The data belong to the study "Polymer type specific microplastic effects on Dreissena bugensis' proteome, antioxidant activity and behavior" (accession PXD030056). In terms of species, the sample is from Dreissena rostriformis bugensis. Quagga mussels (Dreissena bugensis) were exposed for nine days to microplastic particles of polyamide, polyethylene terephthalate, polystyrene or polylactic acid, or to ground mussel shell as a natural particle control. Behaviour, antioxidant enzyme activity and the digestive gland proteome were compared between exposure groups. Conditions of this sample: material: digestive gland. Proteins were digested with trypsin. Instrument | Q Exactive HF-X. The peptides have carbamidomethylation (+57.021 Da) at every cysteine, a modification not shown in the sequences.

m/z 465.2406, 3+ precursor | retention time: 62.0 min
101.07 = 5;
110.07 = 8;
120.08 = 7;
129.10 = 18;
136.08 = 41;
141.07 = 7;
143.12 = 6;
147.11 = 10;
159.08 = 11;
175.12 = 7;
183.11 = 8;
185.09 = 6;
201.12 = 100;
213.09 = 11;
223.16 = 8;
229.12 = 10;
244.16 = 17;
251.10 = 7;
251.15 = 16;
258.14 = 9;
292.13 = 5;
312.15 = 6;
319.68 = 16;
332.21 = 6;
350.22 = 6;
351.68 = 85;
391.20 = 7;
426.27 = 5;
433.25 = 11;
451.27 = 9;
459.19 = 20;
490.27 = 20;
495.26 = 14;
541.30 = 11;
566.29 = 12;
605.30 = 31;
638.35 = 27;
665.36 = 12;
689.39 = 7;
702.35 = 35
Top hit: HLVTVDYAGYQK
Estimated confidence: 99%
Modifications: none; Formula: C64H96N16O19; Theoretical neutral mass: 1392.7038 Da; Mass error: -2.7 ppm; Matched intensity: 29%; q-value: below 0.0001; Protein match: N-acetyltransferase domain-containing protein (DPMN_172686, A0A9D4E2R4); Protein positions: 163-174
Annotation: {"y1": 147.11, "y4": 495.26, "y5": 566.29, "b2": 251.15, "b3": 350.22, "b4": 451.27, "b6": 665.36, "y1-H2O": 129.10, "y2-NH3": 258.14, "b3-H2O": 332.21, "b4-H2O": 433.25, "a2": 223.16, "internal-YAG": 292.13, "immonium Q": 101.07, "immonium H": 110.07, "immonium Y": 136.08}